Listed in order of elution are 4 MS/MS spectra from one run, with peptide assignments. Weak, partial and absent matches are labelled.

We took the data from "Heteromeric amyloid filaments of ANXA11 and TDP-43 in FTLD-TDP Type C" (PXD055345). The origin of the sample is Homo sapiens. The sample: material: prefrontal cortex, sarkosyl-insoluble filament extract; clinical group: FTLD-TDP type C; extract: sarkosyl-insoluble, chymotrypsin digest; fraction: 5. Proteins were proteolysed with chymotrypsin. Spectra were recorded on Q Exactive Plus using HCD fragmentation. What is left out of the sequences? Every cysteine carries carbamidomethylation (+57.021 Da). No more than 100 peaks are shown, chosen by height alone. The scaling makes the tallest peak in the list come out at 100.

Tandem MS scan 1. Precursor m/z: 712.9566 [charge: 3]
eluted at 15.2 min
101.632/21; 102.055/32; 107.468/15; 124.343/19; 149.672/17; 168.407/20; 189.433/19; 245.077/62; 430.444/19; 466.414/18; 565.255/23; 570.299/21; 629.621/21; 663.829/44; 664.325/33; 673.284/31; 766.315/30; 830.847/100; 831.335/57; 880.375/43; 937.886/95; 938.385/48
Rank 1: ERRGGGSGGGEESEGEEVDED
Match probability: 90%
Bonds covered: 6 of 20
Fragment assignments: a1+ (102.055) | y2-H2O+ (245.077) | b12++ (565.255) | b14++ (673.284) | b16++ (766.315) | b17++ (830.847) | b18++ (880.375) | b19++ (937.886) | b19++ iso1 (938.385)

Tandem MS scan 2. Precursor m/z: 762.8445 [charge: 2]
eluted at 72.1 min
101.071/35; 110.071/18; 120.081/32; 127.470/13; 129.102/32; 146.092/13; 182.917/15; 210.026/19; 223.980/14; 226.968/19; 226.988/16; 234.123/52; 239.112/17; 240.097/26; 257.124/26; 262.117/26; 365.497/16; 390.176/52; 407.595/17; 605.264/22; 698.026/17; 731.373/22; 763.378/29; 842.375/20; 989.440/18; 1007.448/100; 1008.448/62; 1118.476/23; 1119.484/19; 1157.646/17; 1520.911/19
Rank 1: NFQQPGFTSGTGHF
Match probability: 90%
Bonds covered: 4 of 13
Fragment assignments: imm. Q (101.071) | imm. H (110.071) | imm. F (120.081) | a2+ (234.123) | internal QQ (257.124) | b2+ (262.117) | b3+ (390.176) | y6+ (605.264) | b9-H2O+ (989.440) | b9+ (1007.448) | b9+ iso1 (1008.448) | y11-NH3+ (1118.476) | y11-NH3+ iso1 (1119.484)

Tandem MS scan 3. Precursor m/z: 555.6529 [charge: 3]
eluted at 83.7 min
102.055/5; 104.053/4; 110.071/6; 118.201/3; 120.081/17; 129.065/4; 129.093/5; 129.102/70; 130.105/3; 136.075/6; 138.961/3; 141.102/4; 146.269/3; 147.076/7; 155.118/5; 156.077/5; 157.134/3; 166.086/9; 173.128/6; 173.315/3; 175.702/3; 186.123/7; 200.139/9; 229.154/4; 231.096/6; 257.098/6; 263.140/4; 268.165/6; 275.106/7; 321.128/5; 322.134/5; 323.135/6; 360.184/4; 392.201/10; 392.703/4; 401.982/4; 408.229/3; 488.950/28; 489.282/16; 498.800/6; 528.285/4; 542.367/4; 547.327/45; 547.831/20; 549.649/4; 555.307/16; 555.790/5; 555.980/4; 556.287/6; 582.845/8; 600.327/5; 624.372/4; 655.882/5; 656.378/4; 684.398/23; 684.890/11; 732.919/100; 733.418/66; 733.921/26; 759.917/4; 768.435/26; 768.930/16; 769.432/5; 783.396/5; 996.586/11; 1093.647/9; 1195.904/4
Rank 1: SSNVIAPPKFPRAAPL
Match probability: 90%
Bonds covered: 4 of 15
Fragment assignments: imm. F (120.081) | a2+ (147.076) | y2+ (229.154) | y9++ (498.800) | y10++ (547.327) | y10++ iso1 (547.831) | p-H2O+++ (549.649) | y11++ (582.845) | y9+ (996.586) | y10+ (1093.647)

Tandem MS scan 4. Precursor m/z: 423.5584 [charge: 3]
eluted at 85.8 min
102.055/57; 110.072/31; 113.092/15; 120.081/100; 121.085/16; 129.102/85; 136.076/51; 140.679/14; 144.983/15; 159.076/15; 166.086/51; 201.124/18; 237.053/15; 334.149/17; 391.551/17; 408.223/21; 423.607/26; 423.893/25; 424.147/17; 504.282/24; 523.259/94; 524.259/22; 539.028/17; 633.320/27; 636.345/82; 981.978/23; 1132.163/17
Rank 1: KFDIEIGRGSF
Match probability: 45%
Alternatives: KFDIELGRGSF, 45%
Leucine and isoleucine cannot be told apart here.
Fragment assignments, taking the likeliest candidate: imm. E (102.055) | imm. F (120.081) | imm. F iso1 (121.085) | y1+ (166.086) | b4+ (504.282) | y5+ (523.259) | y5+ iso1 (524.259) | b5+ (633.320) | y6+ (636.345)